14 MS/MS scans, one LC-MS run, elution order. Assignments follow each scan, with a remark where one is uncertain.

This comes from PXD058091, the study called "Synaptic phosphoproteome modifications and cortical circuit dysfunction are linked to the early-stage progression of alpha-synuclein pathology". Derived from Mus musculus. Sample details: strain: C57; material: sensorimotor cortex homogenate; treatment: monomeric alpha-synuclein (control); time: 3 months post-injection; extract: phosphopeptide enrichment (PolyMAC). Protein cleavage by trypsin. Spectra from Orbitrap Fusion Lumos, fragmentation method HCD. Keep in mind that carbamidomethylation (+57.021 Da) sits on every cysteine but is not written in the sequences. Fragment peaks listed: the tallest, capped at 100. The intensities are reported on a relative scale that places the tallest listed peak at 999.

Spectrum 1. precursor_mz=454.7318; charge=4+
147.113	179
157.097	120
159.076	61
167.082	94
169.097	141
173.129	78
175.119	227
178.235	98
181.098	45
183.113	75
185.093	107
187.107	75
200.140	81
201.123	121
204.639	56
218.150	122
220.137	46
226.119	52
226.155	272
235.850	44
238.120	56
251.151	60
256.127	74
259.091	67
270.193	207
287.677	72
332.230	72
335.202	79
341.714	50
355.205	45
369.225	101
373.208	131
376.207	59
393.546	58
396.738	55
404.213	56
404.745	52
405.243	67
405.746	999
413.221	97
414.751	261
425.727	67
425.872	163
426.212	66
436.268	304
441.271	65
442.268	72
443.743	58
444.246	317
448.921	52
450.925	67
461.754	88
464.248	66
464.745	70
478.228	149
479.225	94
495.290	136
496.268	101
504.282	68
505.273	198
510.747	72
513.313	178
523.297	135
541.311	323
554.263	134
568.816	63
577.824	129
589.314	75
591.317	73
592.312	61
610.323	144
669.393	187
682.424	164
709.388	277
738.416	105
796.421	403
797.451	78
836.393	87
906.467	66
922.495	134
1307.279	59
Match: RLPSSPASPSPKGT[+79.9663]PEK, fairly high, 90%; RLPSSPASPS[+79.9663]PKGTPEK, very low, 5%
These differ only in where the modification sits.
Elemental formula: C75H127N22O28P | Explained intensity: 38% | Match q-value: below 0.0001 | Organism: Mus musculus
What each peak is for the leading candidate:
y1+ 147.113
y3+ 373.208
y3++ 187.107
y7+ 836.393
y9++ 510.747
y10++ 554.263
y12+++ 425.872
b2+ 270.193
b5+ 541.311
b7+ 709.388
b7++ 355.205
b8+ 796.421
y7-H3PO4+ 738.416
y8-H3PO4++ 413.221
y9-H3PO4+ 922.495
y9-H3PO4++ 461.754
y10-H3PO4++ 505.273
y12-H3PO4++ 589.314
b3-H2O++ 175.119
b4-H2O+ 436.268
b5-H2O+ 523.297
a5+ 513.313
SPA-H2O internal 238.120
SPA internal 256.127

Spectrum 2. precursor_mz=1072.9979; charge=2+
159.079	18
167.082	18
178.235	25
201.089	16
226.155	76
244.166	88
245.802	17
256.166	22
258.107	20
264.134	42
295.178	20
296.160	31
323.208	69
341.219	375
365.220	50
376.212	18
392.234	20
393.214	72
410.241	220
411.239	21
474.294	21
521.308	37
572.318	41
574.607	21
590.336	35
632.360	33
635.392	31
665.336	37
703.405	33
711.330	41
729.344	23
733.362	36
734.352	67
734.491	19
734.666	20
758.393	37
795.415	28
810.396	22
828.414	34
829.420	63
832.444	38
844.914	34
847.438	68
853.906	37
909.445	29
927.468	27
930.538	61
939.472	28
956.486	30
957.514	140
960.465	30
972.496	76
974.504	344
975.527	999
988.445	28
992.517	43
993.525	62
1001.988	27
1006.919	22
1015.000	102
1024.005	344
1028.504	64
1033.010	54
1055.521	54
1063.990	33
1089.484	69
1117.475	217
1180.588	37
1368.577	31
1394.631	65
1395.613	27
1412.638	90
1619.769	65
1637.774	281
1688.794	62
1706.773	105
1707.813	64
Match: EAAADTSGREEPPTPKS[+79.9663]PPK, fairly high, 90%
Elemental formula: C87H142N25O36P | Explained intensity: 45% | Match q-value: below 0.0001 | Organism: Mus musculus
What each peak is:
y2+ 244.166
y3+ 341.219
y6+ 733.362
y9+ 1028.504
b2+ 201.089
b10+ 988.445
b11+ 1117.475
b14+ 1412.638
b16+ 1637.774
y2-H2O+ 226.155
y3-H2O+ 323.208
y4-H3PO4+ 410.241
y6-H3PO4+ 635.392
y9-H3PO4+ 930.538
y15-H3PO4++ 795.415
b14-H2O+ 1394.631
b14-NH3+ 1395.613
b16-H2O+ 1619.769
b16-H2O++ 810.396
b17-H3PO4+ 1706.773
b17-H3PO4++ 853.906
a11+ 1089.484
prec-H3PO4++ 1024.005
prec-H2O++ 1063.990
AAD internal 258.107
PPT internal 296.160
PPTP internal 393.214
PPTPK internal 521.308

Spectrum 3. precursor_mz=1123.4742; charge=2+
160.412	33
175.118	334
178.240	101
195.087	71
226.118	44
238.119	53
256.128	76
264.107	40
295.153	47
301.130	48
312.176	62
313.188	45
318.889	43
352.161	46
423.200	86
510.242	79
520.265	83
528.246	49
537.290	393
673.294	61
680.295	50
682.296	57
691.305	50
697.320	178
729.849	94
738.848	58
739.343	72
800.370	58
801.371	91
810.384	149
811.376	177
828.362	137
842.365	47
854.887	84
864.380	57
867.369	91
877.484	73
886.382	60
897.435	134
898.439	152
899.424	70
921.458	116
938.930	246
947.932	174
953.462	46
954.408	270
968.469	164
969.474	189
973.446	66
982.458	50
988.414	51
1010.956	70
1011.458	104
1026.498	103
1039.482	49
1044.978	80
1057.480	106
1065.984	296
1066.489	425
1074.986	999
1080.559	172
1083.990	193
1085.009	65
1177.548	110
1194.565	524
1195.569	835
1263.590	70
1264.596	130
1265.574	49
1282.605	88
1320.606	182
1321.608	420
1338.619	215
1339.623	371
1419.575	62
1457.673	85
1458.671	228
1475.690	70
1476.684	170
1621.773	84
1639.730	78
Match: AGGSPASYHGS[+79.9663]PEASLCPQHR, fairly high, 95%
Elemental formula: C90H137N30O34PS | Explained intensity: 32% | Organism: Mus musculus
What each peak is:
y1+ 175.118
y2+ 312.176
y4+ 537.290
y5+ 697.320
y7+ 897.435
y8+ 968.469
y10+ 1194.565
b7+ 528.246
b8+ 691.305
b9+ 828.362
y2-NH3+ 295.153
y4-NH3+ 520.265
y5-NH3+ 680.295
y10-NH3+ 1177.548
y11-H3PO4+ 1263.590
y12-H3PO4+ 1320.606
y13-H3PO4+ 1457.673
b5-H2O+ 352.161
b6-H2O+ 423.200
b8-H2O+ 673.294
b10-H2O+ 867.369
b11-H3PO4+ 954.408
a9+ 800.370
SPA-H2O internal 238.119
SPA internal 256.128
y7+ 13C 898.439
y8+ 13C 969.474

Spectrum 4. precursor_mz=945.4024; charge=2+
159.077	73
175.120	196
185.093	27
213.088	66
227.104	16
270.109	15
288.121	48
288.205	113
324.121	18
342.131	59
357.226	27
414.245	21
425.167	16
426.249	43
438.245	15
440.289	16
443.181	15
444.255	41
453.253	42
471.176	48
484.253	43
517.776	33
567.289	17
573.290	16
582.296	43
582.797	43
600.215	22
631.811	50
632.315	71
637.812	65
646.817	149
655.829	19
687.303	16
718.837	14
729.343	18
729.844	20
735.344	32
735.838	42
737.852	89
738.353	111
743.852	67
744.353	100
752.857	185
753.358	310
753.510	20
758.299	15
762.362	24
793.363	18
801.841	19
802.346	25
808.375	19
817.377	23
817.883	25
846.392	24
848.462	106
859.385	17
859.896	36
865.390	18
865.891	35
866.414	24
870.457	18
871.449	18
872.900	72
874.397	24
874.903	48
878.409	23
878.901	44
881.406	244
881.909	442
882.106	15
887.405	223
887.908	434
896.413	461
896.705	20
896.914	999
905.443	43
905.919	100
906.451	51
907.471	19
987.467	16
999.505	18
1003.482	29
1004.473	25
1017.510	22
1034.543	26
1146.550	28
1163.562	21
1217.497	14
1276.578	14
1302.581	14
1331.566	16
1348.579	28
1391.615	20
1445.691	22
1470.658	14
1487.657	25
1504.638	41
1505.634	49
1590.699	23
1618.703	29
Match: TGEPDEEEGTFRSS[+79.9663]IR, medium, 80%; TGEPDEEEGTFRS[+79.9663]SIR, very low, 20%
These differ only in where the modification sits.
Organism: Mus musculus
What each peak is for the leading candidate:
y1+ 175.120
y2+ 288.205
y8+ 1003.482
y12+ 1505.634
y13++ 801.841
b2+ 159.077
b3+ 288.121
b12+ 1348.579
y3-H3PO4+ 357.226
y4-H3PO4+ 444.255
y8-H3PO4++ 453.253
y9-H3PO4+ 1034.543
y9-H3PO4++ 517.776
y10-H3PO4++ 582.296
y11-H3PO4++ 646.817
y13-H3PO4++ 752.857
y14-H3PO4++ 817.377
b3-H2O+ 270.109
b14-H3PO4+ 1504.638
prec-H3PO4++ 896.413
EPD-H2O internal 324.121
EPD internal 342.131
EPDE internal 471.176
PDEEE internal 600.215
y10-H3PO4++ 13C 582.797
y13-H3PO4++ 13C 753.358
y13++ 13C 802.346
y14-H3PO4++ 13C 817.883

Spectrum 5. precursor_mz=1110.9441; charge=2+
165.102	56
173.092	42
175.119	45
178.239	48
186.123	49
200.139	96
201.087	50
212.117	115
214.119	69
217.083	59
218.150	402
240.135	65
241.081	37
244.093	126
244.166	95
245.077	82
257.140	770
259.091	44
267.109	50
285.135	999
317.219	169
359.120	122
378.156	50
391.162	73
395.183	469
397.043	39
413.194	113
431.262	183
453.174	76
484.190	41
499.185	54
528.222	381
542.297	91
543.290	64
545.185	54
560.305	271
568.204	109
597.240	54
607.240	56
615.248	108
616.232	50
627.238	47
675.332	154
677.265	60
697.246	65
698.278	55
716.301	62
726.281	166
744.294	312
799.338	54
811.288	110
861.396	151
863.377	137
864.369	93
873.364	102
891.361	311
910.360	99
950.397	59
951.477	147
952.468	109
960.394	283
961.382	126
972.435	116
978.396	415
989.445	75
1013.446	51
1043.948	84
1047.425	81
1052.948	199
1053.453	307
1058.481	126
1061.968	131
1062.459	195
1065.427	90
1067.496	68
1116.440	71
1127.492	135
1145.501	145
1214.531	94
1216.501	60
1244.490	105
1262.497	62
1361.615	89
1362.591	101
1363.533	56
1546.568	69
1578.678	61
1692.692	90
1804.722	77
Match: HFQDSEFSSS[+79.9663]QGEDENVAK, high, 98%
Elemental formula: C89H130N25O40P | Explained intensity: 62% | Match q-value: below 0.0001 | Organism: Mus musculus
What each peak is:
y2+ 218.150
y3+ 317.219
y4+ 431.262
y5+ 560.305
y6+ 675.332
y8+ 861.396
y9+ 989.445
b2+ 285.135
b3+ 413.194
b4+ 528.222
b5+ 615.248
b6+ 744.294
b7+ 891.361
b8+ 978.396
b9+ 1065.427
y2-H2O+ 200.139
y5-H2O+ 542.297
y9-NH3+ 972.435
y10-H3PO4+ 1058.481
y11-H3PO4+ 1145.501
b3-H2O+ 395.183
b5-H2O+ 597.240
b6-H2O+ 726.281
b8-H2O+ 960.394
b9-H2O+ 1047.425
b11-H3PO4+ 1262.497
a2+ 257.140
a6+ 716.301
a8+ 950.397
NV-CO internal 186.123
NV internal 214.119
SE internal 217.083
QD internal 244.093
ED internal 245.077
DEN internal 359.120
FQD internal 391.162

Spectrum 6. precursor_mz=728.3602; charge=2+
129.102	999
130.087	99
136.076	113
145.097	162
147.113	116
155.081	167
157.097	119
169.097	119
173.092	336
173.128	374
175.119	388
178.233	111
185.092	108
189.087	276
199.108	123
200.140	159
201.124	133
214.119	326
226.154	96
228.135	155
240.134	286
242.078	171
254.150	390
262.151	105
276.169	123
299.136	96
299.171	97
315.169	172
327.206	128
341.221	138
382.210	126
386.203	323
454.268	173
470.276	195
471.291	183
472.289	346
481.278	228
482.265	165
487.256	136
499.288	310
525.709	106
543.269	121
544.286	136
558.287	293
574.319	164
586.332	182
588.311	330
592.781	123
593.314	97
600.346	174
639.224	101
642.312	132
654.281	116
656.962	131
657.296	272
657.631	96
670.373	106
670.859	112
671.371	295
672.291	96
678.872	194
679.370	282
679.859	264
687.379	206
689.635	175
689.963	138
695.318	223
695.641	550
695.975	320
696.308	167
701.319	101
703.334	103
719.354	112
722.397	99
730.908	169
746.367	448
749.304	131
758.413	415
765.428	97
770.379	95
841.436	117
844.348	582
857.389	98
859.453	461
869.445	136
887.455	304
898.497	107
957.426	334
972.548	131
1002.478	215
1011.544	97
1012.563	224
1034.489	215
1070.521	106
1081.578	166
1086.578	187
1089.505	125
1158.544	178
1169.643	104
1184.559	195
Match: ATVNLLGDEKKST[+79.9663], medium, 80%; ATVNLLGDEKKS[+79.9663]T, very low, 15%
These differ only in where the modification sits.
Organism: Mus musculus
What each peak is for the leading candidate:
y5+ 672.291
y7+ 844.348
y8+ 957.426
y9+ 1070.521
y10+ 1184.559
y10++ 592.781
y11++ 642.312
b2+ 173.092
b4+ 386.203
b5+ 499.288
b11+ 1169.643
y2-H3PO4+ 189.087
y5-H3PO4+ 574.319
y5-H2O+ 654.281
y7-H3PO4+ 746.367
y8-H3PO4+ 859.453
y9-H3PO4+ 972.548
y10-H3PO4+ 1086.578
b2-H2O+ 155.081
b3-H2O+ 254.150
b5-H2O+ 481.278
b5-NH3+ 482.265
a2+ 145.097
a5+ 471.291
prec-H3PO4++ 679.370
prec-H2O++ 719.354
TVN internal 315.169

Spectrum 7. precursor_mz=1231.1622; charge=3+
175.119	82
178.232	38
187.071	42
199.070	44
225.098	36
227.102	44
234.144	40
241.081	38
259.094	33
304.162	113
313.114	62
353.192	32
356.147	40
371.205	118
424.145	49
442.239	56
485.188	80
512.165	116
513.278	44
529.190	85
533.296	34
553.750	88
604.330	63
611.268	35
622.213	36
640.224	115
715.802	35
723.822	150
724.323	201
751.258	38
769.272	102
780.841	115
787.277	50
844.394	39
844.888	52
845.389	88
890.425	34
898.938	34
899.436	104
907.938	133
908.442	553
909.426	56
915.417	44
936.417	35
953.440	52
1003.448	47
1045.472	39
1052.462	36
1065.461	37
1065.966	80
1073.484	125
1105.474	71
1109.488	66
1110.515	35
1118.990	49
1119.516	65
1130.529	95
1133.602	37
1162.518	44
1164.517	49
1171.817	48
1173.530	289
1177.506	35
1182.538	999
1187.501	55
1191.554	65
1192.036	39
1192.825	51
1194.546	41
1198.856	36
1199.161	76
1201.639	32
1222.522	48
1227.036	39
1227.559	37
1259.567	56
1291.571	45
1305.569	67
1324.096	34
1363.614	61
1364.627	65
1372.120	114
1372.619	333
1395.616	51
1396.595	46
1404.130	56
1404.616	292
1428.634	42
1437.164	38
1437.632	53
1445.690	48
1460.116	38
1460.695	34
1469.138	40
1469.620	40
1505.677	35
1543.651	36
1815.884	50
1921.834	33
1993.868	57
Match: ES[+79.9663]ESDQEPEEEIGM[+15.9949]TSEKNPQDEQERMEER, low, 50%; ESES[+79.9663]DQEPEEEIGM[+15.9949]TSEKNPQDEQERMEER, low, 40%
These differ only in where the modification sits.
Organism: Mus musculus
What each peak is for the leading candidate:
y1+ 175.119
y2+ 304.162
y8++ 553.750
y9++ 611.268
y11++ 723.822
y12++ 780.841
y13++ 844.888
y16++ 1003.448
y18++ 1105.474
y23++ 1404.130
y11-H2O+ 1428.634
y12-NH3+ 1543.651
y18-CH4SO++ 1073.484
y23-CH4SO++ 1372.120
y23-NH3++ 1395.616
y24-NH3++ 1460.116
b2-H3PO4+ 199.070
b7-H3PO4+ 787.277
y11++ 13C 724.323
y13++ 13C 845.389
y23-CH4SO++ 13C 1372.619

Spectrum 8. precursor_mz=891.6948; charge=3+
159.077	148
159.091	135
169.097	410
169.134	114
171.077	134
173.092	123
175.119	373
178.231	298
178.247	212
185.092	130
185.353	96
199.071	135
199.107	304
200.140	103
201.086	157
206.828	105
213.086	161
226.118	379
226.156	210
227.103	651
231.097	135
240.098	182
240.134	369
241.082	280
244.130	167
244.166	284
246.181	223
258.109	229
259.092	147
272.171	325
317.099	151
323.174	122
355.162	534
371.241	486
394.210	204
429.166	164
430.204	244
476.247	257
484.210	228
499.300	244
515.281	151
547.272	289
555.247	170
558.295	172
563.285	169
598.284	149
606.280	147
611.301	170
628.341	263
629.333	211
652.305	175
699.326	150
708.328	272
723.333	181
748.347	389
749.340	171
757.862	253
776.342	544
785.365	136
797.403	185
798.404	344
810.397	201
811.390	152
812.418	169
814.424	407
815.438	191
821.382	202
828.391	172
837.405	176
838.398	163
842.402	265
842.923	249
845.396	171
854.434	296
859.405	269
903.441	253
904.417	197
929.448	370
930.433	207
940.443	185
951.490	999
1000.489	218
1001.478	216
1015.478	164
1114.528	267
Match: RSADCSVQT[+79.9663]DDEDNADWEQPVR, fairly high, 85%; RSADCS[+79.9663]VQTDDEDNADWEQPVR, very low, 5%
These differ only in where the modification sits.
Elemental formula: C103H158N33O47PS | Explained intensity: 19% | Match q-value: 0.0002 | Organism: Mus musculus
What each peak is for the leading candidate:
y1+ 175.119
y3+ 371.241
y4+ 499.300
y5+ 628.341
y6+ 814.424
y7+ 929.448
y8+ 1000.489
y9+ 1114.528
b4+ 430.204
b7+ 776.342
y6-NH3+ 797.403
y10-H2O++ 606.280
W immonium 159.091

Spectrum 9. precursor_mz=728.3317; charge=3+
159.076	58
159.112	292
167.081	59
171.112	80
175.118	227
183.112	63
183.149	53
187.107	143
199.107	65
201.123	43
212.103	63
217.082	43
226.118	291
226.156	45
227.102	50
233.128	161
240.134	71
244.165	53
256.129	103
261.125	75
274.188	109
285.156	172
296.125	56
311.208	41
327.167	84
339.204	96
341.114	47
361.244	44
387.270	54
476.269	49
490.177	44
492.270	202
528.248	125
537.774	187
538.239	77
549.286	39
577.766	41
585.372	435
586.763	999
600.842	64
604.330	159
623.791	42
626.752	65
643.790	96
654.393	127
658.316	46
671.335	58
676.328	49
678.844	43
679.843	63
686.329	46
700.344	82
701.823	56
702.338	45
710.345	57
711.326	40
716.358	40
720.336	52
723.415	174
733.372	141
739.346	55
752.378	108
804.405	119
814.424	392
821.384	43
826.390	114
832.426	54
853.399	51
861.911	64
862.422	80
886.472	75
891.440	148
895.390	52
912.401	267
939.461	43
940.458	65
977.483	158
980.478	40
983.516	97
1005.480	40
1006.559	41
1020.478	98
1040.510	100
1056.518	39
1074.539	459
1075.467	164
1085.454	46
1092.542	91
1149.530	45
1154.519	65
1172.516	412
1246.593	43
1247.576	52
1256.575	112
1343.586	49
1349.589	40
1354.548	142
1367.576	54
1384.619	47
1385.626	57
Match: SVSAPQISS[+79.9663]PEESAEGADTIK, medium, 70%; SVSAPQIS[+79.9663]SPEESAEGADTIK, very low, 20%; SVS[+79.9663]APQISSPEESAEGADTIK, very low, 10%
These differ only in where the modification sits.
Organism: Mus musculus
What each peak is for the leading candidate:
y3+ 361.244
y4+ 476.269
y6+ 604.330
y7+ 733.372
y8+ 804.405
y9+ 891.440
y10+ 1020.478
y11+ 1149.530
y12+ 1246.593
y12++ 623.791
b2+ 187.107
y14-H3PO4++ 701.823
b3-H2O+ 256.129
b4-H2O+ 327.167
a2+ 159.112

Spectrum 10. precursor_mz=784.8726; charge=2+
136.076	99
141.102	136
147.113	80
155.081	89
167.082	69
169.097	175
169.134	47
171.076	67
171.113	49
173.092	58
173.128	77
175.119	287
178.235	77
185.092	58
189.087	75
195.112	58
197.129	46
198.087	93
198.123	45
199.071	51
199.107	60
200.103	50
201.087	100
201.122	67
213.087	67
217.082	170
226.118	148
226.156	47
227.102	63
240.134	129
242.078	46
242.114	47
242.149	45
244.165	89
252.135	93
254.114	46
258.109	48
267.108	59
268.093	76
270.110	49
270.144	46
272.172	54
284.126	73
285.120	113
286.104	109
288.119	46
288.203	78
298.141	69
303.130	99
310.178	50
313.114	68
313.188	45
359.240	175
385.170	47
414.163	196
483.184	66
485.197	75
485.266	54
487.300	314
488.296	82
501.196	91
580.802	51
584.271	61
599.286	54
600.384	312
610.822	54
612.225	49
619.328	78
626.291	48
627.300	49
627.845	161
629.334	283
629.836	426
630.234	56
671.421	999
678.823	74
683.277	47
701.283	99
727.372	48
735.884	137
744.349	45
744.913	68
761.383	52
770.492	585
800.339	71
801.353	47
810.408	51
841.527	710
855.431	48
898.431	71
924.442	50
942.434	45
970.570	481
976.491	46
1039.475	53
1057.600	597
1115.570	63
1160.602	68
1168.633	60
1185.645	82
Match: TDS[+79.9663]QSEAVAIQAIR, high, 98%
Elemental formula: C61H106N19O27P | Explained intensity: 53% | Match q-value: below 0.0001 | Organism: Mus musculus
What each peak is:
y1+ 175.119
y2+ 288.203
y3+ 359.240
y4+ 487.300
y5+ 600.384
y6+ 671.421
y7+ 770.492
y8+ 841.527
y9+ 970.570
y10+ 1057.600
b2+ 217.082
y11-NH3+ 1168.633
y12-H3PO4++ 627.845
b2-H2O+ 199.071
b3-H3PO4+ 286.104
b4-H3PO4+ 414.163
b5-H3PO4+ 501.196
b6-H3PO4+ 630.234
b8-H3PO4+ 800.339
a2+ 189.087
prec-H3PO4++ 735.884
AV internal 171.113
EA-CO internal 173.092
QA internal 200.103
EA internal 201.087
IQ internal 242.149
SEA-H2O internal 270.110
SEA internal 288.119
AIQ internal 313.188

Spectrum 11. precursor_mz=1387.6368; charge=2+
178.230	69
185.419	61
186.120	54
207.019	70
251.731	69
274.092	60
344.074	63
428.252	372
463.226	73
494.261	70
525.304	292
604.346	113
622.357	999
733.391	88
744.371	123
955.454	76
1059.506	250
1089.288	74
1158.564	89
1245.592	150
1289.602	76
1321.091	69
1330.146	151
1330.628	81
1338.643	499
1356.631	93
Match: FPVREDLSDVT[+79.9663]DEDTGPAQPPPPSK, low, 55%; FPVREDLSDVTDEDT[+79.9663]GPAQPPPPSK, very low, 30%
These differ only in where the modification sits.
Organism: Mus musculus
What each peak is for the leading candidate:
y4+ 428.252
y5+ 525.304
y6+ 622.357
b6+ 744.371
b9+ 1059.506
b10+ 1158.564
y6-H2O+ 604.346
y7-NH3+ 733.391
b12-H3PO4+ 1356.631
prec-H3PO4++ 1338.643

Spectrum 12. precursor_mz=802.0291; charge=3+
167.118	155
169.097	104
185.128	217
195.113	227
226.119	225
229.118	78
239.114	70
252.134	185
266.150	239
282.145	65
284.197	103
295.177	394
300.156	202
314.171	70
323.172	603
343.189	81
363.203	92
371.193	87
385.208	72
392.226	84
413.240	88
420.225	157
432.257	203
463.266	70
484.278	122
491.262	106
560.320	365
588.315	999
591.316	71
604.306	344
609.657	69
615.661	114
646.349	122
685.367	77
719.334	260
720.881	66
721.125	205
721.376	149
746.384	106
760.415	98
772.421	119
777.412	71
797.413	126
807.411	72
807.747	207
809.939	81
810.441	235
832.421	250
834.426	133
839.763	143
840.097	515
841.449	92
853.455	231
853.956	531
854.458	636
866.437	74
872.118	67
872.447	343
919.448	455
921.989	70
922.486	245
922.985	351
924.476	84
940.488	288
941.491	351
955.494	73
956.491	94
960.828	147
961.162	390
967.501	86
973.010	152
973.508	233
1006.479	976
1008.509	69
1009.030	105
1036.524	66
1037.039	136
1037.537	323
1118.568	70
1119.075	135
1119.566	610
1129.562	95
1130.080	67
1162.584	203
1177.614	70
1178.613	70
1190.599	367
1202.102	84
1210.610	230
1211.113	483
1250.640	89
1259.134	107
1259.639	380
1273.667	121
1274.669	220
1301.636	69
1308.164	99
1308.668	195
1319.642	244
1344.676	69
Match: DVLGSEREQHLGCGT[+79.9663]PGLEGGR, very low, 35%; DVLGS[+79.9663]EREQHLGCGTPGLEGGR, very low, 20%
These differ only in where the modification sits.
What each peak is for the leading candidate:
y5++ 266.150
y6+ 588.315
y7+ 685.367
y7++ 343.189
b4+ 385.208
Further peaks fit a co-eluting peptide: LAVEALSSLDGDLSGR (2+), giving b2+ 185.128, b3+ 284.197, b4+ 413.240, y4+ 432.257, b5+ 484.278, y6+ 604.306, y7+ 719.334, y8+ 832.421, y11+ 1119.566

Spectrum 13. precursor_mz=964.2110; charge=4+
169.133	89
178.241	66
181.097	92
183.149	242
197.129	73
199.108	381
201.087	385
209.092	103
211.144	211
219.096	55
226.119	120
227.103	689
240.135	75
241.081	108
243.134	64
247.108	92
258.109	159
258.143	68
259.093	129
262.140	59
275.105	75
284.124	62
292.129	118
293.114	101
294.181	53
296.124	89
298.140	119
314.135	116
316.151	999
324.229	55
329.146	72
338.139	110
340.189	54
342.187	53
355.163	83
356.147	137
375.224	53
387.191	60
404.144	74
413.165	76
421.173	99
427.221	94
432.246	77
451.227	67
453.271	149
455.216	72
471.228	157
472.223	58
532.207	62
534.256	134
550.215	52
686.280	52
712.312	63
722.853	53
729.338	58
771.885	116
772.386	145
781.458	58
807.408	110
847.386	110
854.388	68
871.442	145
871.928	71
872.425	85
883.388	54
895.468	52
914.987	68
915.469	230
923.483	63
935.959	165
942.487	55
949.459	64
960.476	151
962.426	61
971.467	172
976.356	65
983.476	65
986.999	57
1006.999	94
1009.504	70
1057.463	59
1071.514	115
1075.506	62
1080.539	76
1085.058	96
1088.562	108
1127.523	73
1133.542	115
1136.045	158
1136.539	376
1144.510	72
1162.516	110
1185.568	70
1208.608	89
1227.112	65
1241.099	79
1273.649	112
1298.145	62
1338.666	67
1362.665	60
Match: AEHICTYSLSPSELPVASVEKDS[+79.9663]PESPFEVIIDK, very low, 30%; AEHICTYSLSPSELPVASVEKDSPES[+79.9663]PFEVIIDK, very low, 30%; AEHICTYSLSPSELPVAS[+79.9663]VEKDSPESPFEVIIDK, very low, 10%; AEHICTYSLS[+79.9663]PSELPVASVEKDSPESPFEVIIDK, very low, 5%
These differ only in where the modification sits.
What each peak is for the leading candidate:
y2+ 262.140
y3+ 375.224
y7++ 432.246
y11+ 1273.649
y20++ 1133.542
y23++ 1298.145
b2+ 201.087
b3+ 338.139
b4+ 451.227
b4++ 226.119
b6+ 712.312
b9+ 1075.506
b10+ 1162.516
b9-H2O+ 1057.463
b10-H2O+ 1144.510

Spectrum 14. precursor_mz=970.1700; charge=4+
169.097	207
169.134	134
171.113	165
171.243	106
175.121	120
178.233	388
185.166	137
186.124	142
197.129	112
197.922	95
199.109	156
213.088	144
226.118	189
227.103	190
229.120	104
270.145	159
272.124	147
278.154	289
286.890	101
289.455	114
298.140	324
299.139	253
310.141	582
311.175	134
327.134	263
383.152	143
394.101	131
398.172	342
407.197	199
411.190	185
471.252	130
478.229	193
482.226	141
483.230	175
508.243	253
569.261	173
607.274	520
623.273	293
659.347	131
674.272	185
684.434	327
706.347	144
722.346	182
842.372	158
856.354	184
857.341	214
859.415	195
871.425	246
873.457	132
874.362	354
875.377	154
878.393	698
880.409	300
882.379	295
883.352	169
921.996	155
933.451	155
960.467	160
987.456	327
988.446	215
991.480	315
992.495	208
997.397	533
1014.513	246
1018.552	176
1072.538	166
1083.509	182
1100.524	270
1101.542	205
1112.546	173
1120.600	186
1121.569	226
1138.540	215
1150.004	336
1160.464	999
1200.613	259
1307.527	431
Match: QGLEAMDEILSS[+79.9663]PEPPDPAEVGDLFYDCVDTEMK, medium, 75%; QGLEAMDEILS[+79.9663]SPEPPDPAEVGDLFYDCVDTEMK, very low, 15%
These differ only in where the modification sits.
Organism: Mus musculus
What each peak is for the leading candidate:
y2+ 278.154
y3+ 407.197
y4+ 508.243
y5+ 623.273
y6+ 722.346
y7+ 882.379
y8+ 997.397
y9+ 1160.464
y10+ 1307.527
b8+ 874.362
b9+ 987.456
b10+ 1100.524
b4-NH3+ 411.190
b5-NH3+ 482.226
b8-H2O+ 856.354
b8-NH3+ 857.341
b10-NH3+ 1083.509
a10+ 1072.538
VGD internal 272.124
PAE internal 298.140
PPD internal 310.141
S[+79.9663]PE internal 394.101
PPDPA internal 478.229
PAEVGD internal 569.261
PPDPAE internal 607.274